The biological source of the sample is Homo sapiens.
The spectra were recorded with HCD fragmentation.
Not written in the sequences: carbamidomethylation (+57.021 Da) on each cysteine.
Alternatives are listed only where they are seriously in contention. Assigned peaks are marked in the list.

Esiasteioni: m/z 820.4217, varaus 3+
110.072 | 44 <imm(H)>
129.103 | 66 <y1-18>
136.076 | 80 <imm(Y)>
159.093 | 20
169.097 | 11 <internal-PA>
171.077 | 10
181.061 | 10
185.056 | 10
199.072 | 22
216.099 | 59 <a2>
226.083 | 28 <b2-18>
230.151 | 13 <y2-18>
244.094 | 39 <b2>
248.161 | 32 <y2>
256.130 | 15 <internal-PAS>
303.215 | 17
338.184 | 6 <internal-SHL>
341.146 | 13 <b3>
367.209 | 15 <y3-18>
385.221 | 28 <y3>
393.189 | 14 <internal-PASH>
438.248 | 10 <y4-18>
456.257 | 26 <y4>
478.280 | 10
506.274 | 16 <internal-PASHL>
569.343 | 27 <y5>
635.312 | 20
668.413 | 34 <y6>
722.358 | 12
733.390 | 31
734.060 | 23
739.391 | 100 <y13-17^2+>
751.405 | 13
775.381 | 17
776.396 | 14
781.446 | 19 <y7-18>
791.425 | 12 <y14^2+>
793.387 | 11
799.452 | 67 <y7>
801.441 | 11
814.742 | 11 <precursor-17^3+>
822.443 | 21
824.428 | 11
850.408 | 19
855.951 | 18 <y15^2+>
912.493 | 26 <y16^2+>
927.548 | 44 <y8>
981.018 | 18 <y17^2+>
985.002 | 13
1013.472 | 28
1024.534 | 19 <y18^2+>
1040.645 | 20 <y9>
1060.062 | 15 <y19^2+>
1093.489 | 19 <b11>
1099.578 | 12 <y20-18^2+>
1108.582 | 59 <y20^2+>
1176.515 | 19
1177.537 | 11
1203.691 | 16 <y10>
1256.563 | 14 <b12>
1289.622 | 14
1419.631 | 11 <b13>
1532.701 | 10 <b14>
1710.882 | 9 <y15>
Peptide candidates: {"NEPASHLESAGYYLKMVIAHTK": 0.99}
Modified residues: none
Chemical formula: C110H171N29O33S
Calculated mass: 2458.2315 Da
Share of listed intensity explained: 74%
Protein match: Beta-glucuronidase (GUSB, P08236)
Location: 450-471
Protein's organism: Homo sapiens
Order taken from the database: N1-E2, S9-G11, T21-K22